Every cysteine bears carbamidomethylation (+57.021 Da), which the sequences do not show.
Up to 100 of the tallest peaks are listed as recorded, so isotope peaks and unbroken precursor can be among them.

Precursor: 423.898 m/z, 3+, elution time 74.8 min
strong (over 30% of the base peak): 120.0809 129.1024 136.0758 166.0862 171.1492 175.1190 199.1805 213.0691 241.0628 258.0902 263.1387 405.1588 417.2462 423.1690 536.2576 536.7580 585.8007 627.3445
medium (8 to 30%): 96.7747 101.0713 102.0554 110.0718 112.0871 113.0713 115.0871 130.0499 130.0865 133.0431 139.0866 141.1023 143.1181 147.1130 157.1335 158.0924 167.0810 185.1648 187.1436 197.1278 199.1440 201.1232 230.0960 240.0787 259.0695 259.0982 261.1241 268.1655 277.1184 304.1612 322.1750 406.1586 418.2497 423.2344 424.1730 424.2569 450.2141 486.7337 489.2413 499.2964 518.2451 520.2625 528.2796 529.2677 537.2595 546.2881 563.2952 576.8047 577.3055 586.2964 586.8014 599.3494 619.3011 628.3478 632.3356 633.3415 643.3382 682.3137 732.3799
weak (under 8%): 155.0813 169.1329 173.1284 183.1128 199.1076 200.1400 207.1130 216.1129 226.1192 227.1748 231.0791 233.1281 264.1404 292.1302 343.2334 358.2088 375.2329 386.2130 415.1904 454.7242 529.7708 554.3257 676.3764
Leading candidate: VLREEPELER [confident]
Modifications: none
Elemental formula: C54H92N16O19
Theoretical neutral mass: 1268.6725 Da
Share of listed intensity explained: 20%
Bonds covered: 6 of 9
Precursor neutral mass: 1268.672 Da
Ions assigned: 175.1190: y1, 304.1612: y2, 417.2462: y3, 546.2881: y4, 643.3382: y5, 322.1750: y5++, 529.2677: y8++, 627.3445: b5, 158.0924: y1-NH3, 528.2796: y4-H2O, 520.2625: y8-H2O++, 576.8047: y9-H2O++, 185.1648: a2, 599.3494: a5, 415.1904: REE internal, 102.0554: imm(E), 112.0871: imm(R-NH3), 418.2497: y3 isotope, 529.7708: y8++ isotope, 577.3055: y9-H2O++ isotope, 628.3478: b5 isotope

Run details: The peptides result from digestion with trypsin. The fragmentation method was HCD, and the measurements were made on Q Exactive.